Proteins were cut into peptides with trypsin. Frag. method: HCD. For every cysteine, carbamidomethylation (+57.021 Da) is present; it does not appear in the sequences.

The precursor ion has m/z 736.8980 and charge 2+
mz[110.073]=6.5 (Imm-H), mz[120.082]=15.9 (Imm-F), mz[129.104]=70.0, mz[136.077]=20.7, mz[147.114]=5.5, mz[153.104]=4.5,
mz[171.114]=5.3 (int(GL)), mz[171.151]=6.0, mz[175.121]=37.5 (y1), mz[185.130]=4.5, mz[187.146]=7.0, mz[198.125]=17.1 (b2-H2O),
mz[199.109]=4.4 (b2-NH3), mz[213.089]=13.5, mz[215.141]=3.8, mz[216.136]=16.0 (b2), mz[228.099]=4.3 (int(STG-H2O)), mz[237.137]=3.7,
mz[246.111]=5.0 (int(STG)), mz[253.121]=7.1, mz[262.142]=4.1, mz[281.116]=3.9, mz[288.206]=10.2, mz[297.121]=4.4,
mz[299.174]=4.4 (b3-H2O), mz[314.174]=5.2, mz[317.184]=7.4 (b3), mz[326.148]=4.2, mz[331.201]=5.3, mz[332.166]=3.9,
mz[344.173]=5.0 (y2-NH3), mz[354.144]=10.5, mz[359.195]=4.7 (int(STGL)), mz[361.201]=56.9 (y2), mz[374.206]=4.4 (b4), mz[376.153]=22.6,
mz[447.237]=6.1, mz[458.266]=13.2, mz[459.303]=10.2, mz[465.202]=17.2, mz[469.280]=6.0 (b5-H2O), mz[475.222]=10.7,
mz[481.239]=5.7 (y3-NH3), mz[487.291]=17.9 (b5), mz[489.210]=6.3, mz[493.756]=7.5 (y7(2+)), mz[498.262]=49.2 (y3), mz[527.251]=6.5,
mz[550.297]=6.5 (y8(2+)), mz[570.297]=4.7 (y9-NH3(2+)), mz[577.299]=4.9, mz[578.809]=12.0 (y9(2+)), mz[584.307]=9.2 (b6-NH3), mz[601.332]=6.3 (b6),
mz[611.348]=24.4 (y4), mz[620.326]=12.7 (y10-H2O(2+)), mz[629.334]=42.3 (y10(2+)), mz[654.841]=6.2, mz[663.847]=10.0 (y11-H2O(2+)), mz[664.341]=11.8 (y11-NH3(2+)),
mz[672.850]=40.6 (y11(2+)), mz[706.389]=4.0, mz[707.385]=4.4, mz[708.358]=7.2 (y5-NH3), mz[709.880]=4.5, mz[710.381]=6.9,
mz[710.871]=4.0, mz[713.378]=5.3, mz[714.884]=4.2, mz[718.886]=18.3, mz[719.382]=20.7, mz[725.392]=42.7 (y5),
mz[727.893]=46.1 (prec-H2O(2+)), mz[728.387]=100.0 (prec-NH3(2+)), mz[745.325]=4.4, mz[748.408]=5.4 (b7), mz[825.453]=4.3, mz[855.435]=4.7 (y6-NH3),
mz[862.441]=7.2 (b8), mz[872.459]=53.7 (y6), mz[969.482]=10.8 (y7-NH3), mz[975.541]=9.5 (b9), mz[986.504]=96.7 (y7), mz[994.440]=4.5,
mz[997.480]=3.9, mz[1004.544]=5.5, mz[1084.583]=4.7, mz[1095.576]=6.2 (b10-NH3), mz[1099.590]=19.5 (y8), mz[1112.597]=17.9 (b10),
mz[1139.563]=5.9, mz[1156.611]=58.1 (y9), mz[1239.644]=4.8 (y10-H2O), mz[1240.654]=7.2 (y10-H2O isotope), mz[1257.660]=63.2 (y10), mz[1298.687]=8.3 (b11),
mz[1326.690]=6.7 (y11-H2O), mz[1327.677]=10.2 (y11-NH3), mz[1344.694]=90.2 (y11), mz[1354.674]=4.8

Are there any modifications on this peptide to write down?
Modifications to report: none.

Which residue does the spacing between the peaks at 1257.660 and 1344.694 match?
Gap: 87.034 | Match: serine (S) | Residue mass: 87.032

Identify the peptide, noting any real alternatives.
* KSTGLNFNLHWR, near certain

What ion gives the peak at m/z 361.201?
What appears at m/z 361.201 is y2, namely the last 2 residues (WR), charge 1+.

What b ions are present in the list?
b2, b3, b4, b5, b6, b7, b8, b9, b10 and b11.